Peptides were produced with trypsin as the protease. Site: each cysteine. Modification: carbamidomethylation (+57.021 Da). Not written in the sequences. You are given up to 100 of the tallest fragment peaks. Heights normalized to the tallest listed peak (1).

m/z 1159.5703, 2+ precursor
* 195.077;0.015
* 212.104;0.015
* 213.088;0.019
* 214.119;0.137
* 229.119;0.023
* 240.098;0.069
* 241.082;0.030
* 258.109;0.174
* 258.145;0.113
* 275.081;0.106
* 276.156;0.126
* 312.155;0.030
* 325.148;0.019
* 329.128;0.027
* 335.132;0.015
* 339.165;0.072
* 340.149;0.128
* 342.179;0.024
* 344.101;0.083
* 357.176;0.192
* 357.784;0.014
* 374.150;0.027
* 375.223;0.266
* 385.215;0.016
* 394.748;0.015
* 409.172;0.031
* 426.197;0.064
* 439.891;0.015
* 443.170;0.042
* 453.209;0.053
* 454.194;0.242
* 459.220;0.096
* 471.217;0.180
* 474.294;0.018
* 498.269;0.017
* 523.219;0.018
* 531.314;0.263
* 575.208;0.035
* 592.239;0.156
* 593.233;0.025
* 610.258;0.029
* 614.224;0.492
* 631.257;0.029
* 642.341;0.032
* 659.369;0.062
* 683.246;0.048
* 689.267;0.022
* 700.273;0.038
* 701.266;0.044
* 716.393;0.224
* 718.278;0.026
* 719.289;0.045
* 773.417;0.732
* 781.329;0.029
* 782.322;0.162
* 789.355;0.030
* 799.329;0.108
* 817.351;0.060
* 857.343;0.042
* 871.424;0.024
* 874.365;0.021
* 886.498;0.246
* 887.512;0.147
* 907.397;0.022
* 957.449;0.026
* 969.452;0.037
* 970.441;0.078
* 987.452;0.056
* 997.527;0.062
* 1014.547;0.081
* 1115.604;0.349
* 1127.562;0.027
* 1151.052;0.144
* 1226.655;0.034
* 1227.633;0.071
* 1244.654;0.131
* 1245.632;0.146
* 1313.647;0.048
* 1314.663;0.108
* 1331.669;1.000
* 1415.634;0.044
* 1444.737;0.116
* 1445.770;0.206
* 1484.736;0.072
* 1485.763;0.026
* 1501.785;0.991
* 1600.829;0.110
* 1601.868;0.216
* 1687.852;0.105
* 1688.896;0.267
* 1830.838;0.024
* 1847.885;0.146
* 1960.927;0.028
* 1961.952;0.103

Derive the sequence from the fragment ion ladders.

The precursor ion (m/z 1159.5703, charge 2+) has a neutral mass of 2317.126 Da.

The y series goes from the C-terminus, and its starting value is water plus a proton (19.018):
y2 276.156: +257.138 = possibly E + K, or R + T
y3 375.223: +99.067 = V
y4 474.294: +99.071 = V
y5 531.314: +57.020 = G
y6 659.369: +128.055 = Q
y7 716.393: +57.024 = G
y8 773.417: +57.024 = G
y9 886.498: +113.081 = L/I
y10 1014.547: +128.049 = Q
y11 1115.604: +101.057 = T
y12 1244.654: +129.050 = E
y13 1331.669: +87.015 = S
y14 1444.737: +113.068 = L/I
y 1600.829: +156.092 = possibly R, or G + V
y 1847.885: +247.056 = possibly C(+57.02) + S
MH+ minus the last y ion: 470.25 = a stretch that the mass alone does not identify

b series from the N-terminal end, starting value H+ (1.007):
b2 258.109: +257.102 = possibly A + W, or C(+57.02) + P, or E + Q
b3 357.176: +99.067 = V
b4 471.217: +114.041 = N
b5 631.257: +160.040 = C(+57.02)
b6 718.278: +87.021 = S
b7 817.351: +99.073 = V
b8 874.365: +57.014 = G
b9 987.452: +113.087 = L/I

From these steps alone: <257.102>VNCSVGLSETQLGGQGVV<257.138>. Leu and Ile weigh the same, so both are written L.

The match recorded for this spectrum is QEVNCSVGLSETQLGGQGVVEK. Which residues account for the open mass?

QE accounts for the 257.102 gap (calc. 257.101).
EK accounts for the 257.138 gap (calc. 257.138).
The peptide's calculated mass is 2317.122 Da.

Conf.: 99%
Fragment matches: [(1331.669, "y13"), (1501.785, "y15"), (773.417, "y8"), (614.224, "b5-NH3"), (1115.604, "y11"), (375.223, "y3"), (531.314, "y5"), (886.498, "y9"), (454.194, "b4-NH3"), (716.393, "y7"), (357.176, "b3"), (471.217, "b4"), (258.109, "b2"), (1847.885, "y18"), (1151.052, "precursor-NH3++"), (214.119, "int. VN"), (1244.654, "y12"), (340.149, "b3-NH3"), (276.156, "y2"), (1444.737, "y14"), (258.145, "y2-H2O"), (1600.829, "y16"), (799.329, "b7-H2O"), (1314.663, "y13-NH3"), (275.081, "int. NC"), (1961.952, "y19"), (1014.547, "y10"), (970.441, "b9-NH3"), (1484.736, "y15-NH3"), (339.165, "b3-H2O"), (1227.633, "y12-NH3"), (240.098, "b2-H2O"), (997.527, "y10-NH3"), (659.369, "y6"), (817.351, "b7"), (987.452, "b9"), (453.209, "b4-H2O"), (1313.647, "y13-H2O"), (701.266, "b6-NH3"), (1415.634, "b13-NH3"), (857.343, "b8-NH3"), (700.273, "b6-H2O"), (969.452, "b9-H2O"), (1226.655, "y12-H2O"), (642.341, "y6-NH3"), (241.082, "b2-NH3"), (789.355, "a7"), (631.257, "b5"), (374.150, "int. VNC"), (718.278, "b6"), (342.179, "int. GQGV"), (229.119, "int. EV"), (874.365, "b8"), (474.294, "y4")]